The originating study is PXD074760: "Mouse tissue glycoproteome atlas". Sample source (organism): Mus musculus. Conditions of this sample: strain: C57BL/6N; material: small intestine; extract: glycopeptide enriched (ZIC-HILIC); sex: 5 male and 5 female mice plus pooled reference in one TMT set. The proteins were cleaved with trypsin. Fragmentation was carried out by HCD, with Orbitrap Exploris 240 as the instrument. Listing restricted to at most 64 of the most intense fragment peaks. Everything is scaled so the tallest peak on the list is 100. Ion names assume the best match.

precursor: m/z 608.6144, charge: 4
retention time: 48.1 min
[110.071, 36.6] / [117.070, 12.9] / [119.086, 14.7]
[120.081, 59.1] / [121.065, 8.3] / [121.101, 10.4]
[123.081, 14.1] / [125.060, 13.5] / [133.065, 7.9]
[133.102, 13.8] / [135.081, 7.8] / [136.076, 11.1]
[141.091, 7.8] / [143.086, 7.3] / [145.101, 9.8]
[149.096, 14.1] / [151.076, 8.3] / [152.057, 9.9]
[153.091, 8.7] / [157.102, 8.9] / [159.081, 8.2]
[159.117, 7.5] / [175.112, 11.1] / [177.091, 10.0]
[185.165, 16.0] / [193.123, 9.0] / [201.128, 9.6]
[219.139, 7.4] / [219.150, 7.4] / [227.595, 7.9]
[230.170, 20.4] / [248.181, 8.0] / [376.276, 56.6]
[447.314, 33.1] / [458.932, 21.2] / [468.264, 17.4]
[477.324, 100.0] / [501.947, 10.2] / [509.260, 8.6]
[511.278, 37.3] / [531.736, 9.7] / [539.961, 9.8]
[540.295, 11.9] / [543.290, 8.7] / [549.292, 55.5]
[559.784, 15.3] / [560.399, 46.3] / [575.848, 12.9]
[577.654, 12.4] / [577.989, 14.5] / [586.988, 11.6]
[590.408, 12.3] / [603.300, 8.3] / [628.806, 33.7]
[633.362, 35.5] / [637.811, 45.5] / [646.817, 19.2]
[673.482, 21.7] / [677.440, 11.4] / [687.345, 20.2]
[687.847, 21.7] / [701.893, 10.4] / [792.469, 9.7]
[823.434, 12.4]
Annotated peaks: 376.276 is y1 | 447.314 is y2 | 560.399 is y3 | 673.482 is y4 | 575.848 is b6++ | 633.362 is b7++ | 701.893 is b8++ | 468.264 is b8+++ | 511.278 is b9+++ | 823.434 is b10++ | 549.292 is b10+++ | 586.988 is b11+++ | 110.071 is imm(H) | 136.076 is imm(Y) | 230.170 is intact tag
Shortlist:
  (+229.16)-LGETYK(+229.16)DHENIIIAK(+229.16)	0.99
Formula: C102[13C]12H186N23[15N]3O31
Calculated monoisotopic mass: 2430.4091 Da
Precursor error: +8.0 ppm
Matched intensity: 36%
Cleavages seen: 9 of 14
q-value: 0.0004
Species: Mus musculus